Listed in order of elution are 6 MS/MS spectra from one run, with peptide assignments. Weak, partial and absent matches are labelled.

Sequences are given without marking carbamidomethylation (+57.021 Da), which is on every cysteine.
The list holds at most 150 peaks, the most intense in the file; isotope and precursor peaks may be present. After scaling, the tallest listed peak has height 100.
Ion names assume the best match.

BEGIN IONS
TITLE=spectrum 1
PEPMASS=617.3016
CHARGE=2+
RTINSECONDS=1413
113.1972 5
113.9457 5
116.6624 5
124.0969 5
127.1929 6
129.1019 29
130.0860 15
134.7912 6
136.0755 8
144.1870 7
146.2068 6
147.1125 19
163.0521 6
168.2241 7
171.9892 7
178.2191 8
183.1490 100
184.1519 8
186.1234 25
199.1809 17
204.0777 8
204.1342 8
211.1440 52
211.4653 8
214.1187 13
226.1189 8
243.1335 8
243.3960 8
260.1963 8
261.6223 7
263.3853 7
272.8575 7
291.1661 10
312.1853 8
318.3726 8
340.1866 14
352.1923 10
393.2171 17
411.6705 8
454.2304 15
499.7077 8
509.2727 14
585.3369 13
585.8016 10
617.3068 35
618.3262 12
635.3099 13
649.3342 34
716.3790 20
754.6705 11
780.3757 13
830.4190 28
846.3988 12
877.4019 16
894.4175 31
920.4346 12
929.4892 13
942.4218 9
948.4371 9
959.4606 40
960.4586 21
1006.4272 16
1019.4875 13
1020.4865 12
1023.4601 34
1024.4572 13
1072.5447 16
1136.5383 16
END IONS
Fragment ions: a2 (183.15) | b2 (211.14) | y9-64 (959.46) | parent^2+ (617.31) | y9 (1023.46) | y6 (649.33) | y8 (894.42) | y1-18 (129.10) | y8-64 (830.42) | y9-64 M+1 (960.46) | y7-64 (716.38) | y1 (147.11) | y3 (393.22) | y10 (1136.54) | y10-64 (1072.54) | y9-17 (1006.43) | y1-17 (130.09) | b4 (454.23) | b3 (340.19) | y7 (780.38) | y6-64 (585.34) | y9 M+1 (1024.46) | a2 M+1 (184.15) | int. LE (243.13)
Peptide call: PLENMGAQM[Oxidation]VK (very strong, 99%)
Intensity explained: 59% | Source protein: Chaperonin GroEL (groEL, A5FIV1) | Termini: one end was not made by the enzyme

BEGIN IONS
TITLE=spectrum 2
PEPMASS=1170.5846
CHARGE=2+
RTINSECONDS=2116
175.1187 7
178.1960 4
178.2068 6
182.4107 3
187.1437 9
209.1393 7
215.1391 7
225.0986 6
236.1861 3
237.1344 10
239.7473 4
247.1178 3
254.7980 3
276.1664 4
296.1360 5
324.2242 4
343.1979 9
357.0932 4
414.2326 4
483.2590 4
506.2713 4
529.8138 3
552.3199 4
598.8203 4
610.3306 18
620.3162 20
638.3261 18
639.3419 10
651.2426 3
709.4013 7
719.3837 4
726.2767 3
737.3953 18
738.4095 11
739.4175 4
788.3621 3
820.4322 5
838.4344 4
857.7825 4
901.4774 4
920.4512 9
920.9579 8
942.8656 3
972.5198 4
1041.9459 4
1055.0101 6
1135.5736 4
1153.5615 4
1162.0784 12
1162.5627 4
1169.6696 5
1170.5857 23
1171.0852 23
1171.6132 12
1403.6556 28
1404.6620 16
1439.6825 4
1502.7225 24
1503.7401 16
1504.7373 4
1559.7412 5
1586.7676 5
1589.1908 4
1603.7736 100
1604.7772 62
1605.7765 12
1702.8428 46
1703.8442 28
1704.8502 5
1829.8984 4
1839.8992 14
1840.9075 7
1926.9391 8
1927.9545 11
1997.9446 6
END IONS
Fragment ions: y14 (1603.77) | y14 M+1 (1604.78) | y15 (1702.84) | y15 M+1 (1703.84) | y12 (1403.66) | y13 (1502.72) | parent^2+ (1170.59) | parent^2+ M+1 (1171.09) | b6-18 (620.32) | b7 (737.40) | a6 (610.33) | b6 (638.33) | y12 M+1 (1404.66) | y16 (1839.90) | parent-17^2+ (1162.08) | y14 M+2 (1605.78) | y6 (738.41) | y17 M+1 (1927.95) | y5 (639.34) | int. HV (237.13) | a2 (187.14) | b3 (343.20) | y16^2+ (920.45) | y17 (1926.94) | y16^2+ M+1 (920.96) | y1 (175.12) | a7 (709.40) | int. HV-28 (209.14) | y16 M+1 (1840.91) | b2 (215.14) | y19-17^2+ (1055.01) | int. SH (225.10) | y18 (1997.94) | y14-17 (1586.77) | b8-18 (820.43) | y15 M+2 (1704.85) | int. ASH (296.14) | y9 (1135.57) | b14 (1439.68) | y8 (972.52) | b4 (414.23) | y7 (901.48) | b8 (838.43) | b7-18 (719.38) | y6 M+1 (739.42) | y4 (552.32) | b5-18 (483.26) | y2 (276.17)
Peptide call: TLQASHVTVNGN[Ammonia-loss]YAYVSYITR (weak, 40%); alternatively TLQASHVTVN[Ammonia-loss]GNYAYVSYITR (very weak, 35%); alternatively other (very weak, 25%)
Too few site-determining ions to place the modification firmly.

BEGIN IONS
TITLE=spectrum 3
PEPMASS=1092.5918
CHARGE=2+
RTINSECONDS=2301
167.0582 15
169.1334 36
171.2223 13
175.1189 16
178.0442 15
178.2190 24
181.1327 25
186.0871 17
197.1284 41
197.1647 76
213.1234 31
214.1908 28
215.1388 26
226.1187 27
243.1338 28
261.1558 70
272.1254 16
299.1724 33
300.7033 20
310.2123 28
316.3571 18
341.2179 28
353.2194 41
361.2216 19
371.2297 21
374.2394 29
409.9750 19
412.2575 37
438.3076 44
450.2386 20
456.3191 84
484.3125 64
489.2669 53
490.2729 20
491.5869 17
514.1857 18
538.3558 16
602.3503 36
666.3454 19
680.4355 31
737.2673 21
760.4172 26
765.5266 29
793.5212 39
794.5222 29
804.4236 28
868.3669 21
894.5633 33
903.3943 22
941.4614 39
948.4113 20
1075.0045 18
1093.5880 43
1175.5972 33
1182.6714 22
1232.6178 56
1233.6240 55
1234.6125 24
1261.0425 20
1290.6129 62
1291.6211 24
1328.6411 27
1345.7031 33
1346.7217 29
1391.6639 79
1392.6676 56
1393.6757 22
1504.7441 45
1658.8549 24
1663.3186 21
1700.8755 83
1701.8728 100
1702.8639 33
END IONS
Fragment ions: y16 M+1 (1701.87) | a4 (456.32) | y16 (1700.88) | y13 (1391.66) | y2 (261.16) | b4 (484.31) | y12 (1290.61) | y13 M+1 (1392.67) | y4 (489.27) | y14 (1504.74) | b3-18 (353.22) | b7 (793.52) | y5 (602.35) | y16 M+2 (1702.86) | b8 (894.56) | b6 (680.44) | b7 M+1 (794.52) | y3 (374.24) | a7 (765.53) | int. LPV (310.21) | a2 (214.19) | y7 (760.42) | y12 M+1 (1291.62) | y13 M+2 (1393.68) | b3 (371.23) | y4 M+1 (490.27)
Peptide call: KIELPVITGSE[Methyl]NESAIDINK (weak, 45%); alternatively KIELPVITGSENE[Methyl]SAIDINK (weak, 45%); alternatively other (very weak, 10%)
Too few site-determining ions to place the modification firmly.
Source protein: Citrate synthase (Fjoh_0367, A5FN11)

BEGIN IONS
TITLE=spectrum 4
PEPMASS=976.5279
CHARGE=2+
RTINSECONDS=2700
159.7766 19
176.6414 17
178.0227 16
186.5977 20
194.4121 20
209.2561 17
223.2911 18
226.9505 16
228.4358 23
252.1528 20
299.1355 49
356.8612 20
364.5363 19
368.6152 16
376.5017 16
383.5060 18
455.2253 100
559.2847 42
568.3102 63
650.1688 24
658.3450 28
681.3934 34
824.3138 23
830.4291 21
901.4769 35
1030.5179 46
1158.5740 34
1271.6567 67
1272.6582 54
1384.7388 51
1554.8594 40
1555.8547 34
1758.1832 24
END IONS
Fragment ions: b6 (455.23) | y12 (1271.66) | b7 (568.31) | y12 M+1 (1272.66) | y13 (1384.74) | b4 (299.14) | y10 (1030.52) | y5 (559.28) | y15 (1554.86) | y9 (901.48) | b8 (681.39) | y15 M+1 (1555.85) | y11 (1158.57) | y6 (658.35) | y8 (830.43)
Peptide call: [Delta:H(2)C(2)]-ASGGVGLIIQEATAVSPEAR (strong, 85%); alternatively other (very weak, 15%)
Intensity explained: 67% | Source protein: NADH:flavin oxidoreductase/NADH oxidase (Fjoh_1165, A5FKS1)

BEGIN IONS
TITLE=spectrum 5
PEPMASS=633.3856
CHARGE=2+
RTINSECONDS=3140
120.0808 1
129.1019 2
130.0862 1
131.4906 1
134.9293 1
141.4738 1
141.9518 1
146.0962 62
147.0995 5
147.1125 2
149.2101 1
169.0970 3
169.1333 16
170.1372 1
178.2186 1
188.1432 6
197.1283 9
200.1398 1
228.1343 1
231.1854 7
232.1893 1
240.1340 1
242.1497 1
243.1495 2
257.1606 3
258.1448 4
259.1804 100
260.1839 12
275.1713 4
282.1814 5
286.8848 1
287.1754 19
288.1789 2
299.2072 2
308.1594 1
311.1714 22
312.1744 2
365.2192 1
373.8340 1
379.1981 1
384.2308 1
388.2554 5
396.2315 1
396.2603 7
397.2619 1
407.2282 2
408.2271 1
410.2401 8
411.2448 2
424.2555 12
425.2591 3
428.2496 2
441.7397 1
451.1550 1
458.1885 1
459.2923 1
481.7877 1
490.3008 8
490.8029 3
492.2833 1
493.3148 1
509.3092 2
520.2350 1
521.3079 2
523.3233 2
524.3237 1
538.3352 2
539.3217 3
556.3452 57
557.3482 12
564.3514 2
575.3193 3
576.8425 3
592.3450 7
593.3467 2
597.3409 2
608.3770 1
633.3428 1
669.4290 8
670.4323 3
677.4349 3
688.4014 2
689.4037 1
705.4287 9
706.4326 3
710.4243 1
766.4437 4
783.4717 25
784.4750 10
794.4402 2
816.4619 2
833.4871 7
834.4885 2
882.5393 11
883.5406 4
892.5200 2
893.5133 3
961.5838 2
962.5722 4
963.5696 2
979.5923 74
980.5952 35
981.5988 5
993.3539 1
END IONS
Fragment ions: a2 (259.18) | y9 (979.59) | y5 (556.35) | y9 M+1 (980.60) | y7 (783.47) | int. PVN (311.17) | b2 (287.18) | int. PV-28 (169.13) | a2 M+1 (260.18) | int. PVNL (424.26) | y5 M+1 (557.35) | y8 (882.54) | y7 M+1 (784.48) | int. PV (197.13) | int. PALQ (410.24) | y6 (669.43) | y9^2+ (490.30) | int. PVNLPA (592.35) | y3 (388.26) | y9 M+2 (981.60) | int. LPA (282.18) | y2 (275.17) | y9-17 (962.57) | y8 M+1 (883.54) | y2-17 (258.14) | y7-17 (766.44) | int. PA (169.10) | int. PVNL M+1 (425.26) | y5-17 (539.32) | y2-18 (257.16) | y9^2+ M+1 (490.80) | y6 M+1 (670.43) | y1 (147.11) | y9-17 M+1 (963.57) | int. PVNLP (521.31) | y1-18 (129.10) | b5 (597.34) | int. PVNLPA M+1 (593.35) | b2 M+1 (288.18) | int. PALQ M+1 (411.24) | int. PVN M+1 (312.17) | int. NL (228.13) | b6 (710.42) | y1-17 (130.09) | int. NL-28 (200.14) | int. PV-28 M+1 (170.14) | F immonium (120.08) | y4 (459.29) | y9-17^2+ (481.79) | b3 (384.23) | int. LQ (242.15)
Peptide call: [Delta:H(2)C(2)]-IFPVNLPALQK (moderate, 65%); alternatively other (very weak, 35%)

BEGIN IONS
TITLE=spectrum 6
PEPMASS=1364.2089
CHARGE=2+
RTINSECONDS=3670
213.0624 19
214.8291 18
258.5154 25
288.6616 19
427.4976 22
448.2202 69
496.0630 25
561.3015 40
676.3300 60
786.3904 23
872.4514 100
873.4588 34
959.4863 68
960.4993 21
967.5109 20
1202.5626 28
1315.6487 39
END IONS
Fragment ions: y8 (872.45) | y4 (448.22) | y9 (959.49) | y6 (676.33) | y5 (561.30) | y12 (1315.65) | y8 M+1 (873.46) | y11 (1202.56)
Peptide call: LSALETIENLTNLLNESPVDIFN[Ammonia-loss]GK (very weak, 35%); alternatively other (moderate, 65%)

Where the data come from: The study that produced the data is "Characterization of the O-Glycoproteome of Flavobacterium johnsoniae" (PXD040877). Origin (species): Flavobacterium johnsoniae UW101. Recorded for this sample: strain: UW101; extract: SDS-PAGE gel bands, trypsin digest. Protease for the digest: trypsin. Acquired on Orbitrap Fusion Lumos.